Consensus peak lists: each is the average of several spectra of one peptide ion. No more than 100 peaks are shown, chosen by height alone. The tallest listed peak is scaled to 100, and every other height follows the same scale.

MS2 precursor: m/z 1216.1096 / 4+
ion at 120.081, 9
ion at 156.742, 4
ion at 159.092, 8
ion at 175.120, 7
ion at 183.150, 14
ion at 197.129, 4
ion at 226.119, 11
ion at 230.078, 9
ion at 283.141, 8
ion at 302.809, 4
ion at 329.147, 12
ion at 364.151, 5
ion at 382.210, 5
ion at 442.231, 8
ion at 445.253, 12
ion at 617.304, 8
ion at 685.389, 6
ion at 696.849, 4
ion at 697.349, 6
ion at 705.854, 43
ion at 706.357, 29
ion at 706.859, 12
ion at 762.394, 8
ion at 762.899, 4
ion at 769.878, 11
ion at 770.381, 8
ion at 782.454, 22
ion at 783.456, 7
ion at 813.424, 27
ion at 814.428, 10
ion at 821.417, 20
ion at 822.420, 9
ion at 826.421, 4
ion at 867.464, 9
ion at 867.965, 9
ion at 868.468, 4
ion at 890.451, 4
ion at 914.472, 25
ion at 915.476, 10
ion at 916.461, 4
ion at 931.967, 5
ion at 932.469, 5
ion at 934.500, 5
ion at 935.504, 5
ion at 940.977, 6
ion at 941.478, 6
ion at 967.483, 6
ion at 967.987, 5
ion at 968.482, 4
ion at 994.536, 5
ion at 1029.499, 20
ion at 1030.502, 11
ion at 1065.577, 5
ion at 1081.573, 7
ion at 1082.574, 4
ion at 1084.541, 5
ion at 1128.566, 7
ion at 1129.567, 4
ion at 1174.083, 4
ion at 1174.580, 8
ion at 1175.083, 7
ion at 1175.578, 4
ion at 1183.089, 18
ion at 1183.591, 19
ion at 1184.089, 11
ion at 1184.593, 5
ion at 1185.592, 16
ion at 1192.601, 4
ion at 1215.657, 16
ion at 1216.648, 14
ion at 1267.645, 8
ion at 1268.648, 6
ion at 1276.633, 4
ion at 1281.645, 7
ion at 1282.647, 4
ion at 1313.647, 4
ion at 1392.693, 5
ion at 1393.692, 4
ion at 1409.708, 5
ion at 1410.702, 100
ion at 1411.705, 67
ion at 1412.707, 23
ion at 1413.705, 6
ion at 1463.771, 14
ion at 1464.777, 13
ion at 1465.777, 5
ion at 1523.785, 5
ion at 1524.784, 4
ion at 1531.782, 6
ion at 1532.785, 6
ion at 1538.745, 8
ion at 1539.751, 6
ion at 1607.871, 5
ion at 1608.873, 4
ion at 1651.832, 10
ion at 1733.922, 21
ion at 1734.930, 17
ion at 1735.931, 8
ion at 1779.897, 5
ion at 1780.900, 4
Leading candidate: DNVLLARPDASEQELQ(+0.98)TALDN(+0.98)AWVSEFLPLLPQGVDTPVGDQAAR
Confidence: firm
Chemical formula: C213H334N56O74
Monoisotopic mass: 4860.4094 Da
Matched intensity: 69%
Order taken from the database: D1-N2, L5-R7, P8-D9, S11-E12, Q16-L28, P29-L30, P38-V39, G40-D41, Q42-A44
Explained peaks: 175.120 is y1 +R, 445.253 is y4 +QAA, 617.304 is y6 +GD, 813.424 is y8 +PV, 914.472 is y9 +T, 1029.499 is y10 +D, 1128.566 is y11 +V, 1185.592 is y12 +G, 1313.647 is y13 +Q, 1410.702 is y14 +P, 705.854 is y14++, 1523.785 is y15 +L, 762.394 is y15++, 1733.922 is y17 +PL, 867.464 is y17++, 230.078 is b2 +DN, 329.147 is b3 +V, 442.231 is b4 +L, 782.454 is b7 +LAR, 994.536 is b9 +PD, 1065.577 is b10 +A, 1281.645 is b12 +SE, 1409.708 is b13 +Q, 1538.745 is b14 +E, 769.878 is b14++, 1651.832 is b15 +L, 826.421 is b15++, 696.849 is b13-NH3++, 197.129 is internal PV, 226.119 is internal PQ, 283.141 is internal PQG, 364.151 is internal SEF, 382.210 is internal PQGV, 120.081 is F immonium, 159.092 is W immonium, 697.349 is b13-NH3++ iso1, 706.357 is y14++ iso1, 706.859 is y14++ iso2, 762.899 is y15++ iso1, 770.381 is b14++ iso1, 783.456 is b7 iso1, 814.428 is y8 iso1, 867.965 is y17++ iso1, 868.468 is y17++ iso2, 915.476 is y9 iso1, 1030.502 is y10 iso1, 1129.567 is y11 iso1, 1282.647 is b12 iso1, 1411.705 is y14 iso1, 1412.707 is y14 iso2, 1413.705 is y14 iso3, 1524.784 is y15 iso1, 1539.751 is b14 iso1, 1734.930 is y17 iso1, 1735.931 is y17 iso2

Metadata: This sample is of Escherichia coli origin. For these spectra the fragmentation method was HCD.